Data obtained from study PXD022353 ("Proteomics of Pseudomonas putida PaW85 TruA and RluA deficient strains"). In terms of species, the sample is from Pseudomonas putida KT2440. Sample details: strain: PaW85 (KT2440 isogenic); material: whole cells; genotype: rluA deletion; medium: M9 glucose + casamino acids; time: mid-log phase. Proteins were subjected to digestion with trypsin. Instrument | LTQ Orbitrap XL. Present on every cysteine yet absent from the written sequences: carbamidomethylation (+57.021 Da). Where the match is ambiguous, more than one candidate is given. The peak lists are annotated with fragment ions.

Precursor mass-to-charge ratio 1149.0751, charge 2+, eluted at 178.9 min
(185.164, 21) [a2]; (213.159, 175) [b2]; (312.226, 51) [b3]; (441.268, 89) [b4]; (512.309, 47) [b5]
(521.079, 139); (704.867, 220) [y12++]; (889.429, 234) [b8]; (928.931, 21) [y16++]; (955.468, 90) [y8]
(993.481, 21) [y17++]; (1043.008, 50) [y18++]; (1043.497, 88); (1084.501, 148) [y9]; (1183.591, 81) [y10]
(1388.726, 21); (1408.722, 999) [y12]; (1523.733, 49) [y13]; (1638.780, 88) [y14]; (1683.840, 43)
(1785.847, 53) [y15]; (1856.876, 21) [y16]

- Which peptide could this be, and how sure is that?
  IVVEAFDDPKVEGVTCYLSR (0.99)

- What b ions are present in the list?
  b2, b3, b4, b5 and b8.

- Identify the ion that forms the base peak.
  Peak m/z 1408.722 -> y12: the last 12 residues (PKVEGVTCYLSR), charge 1+.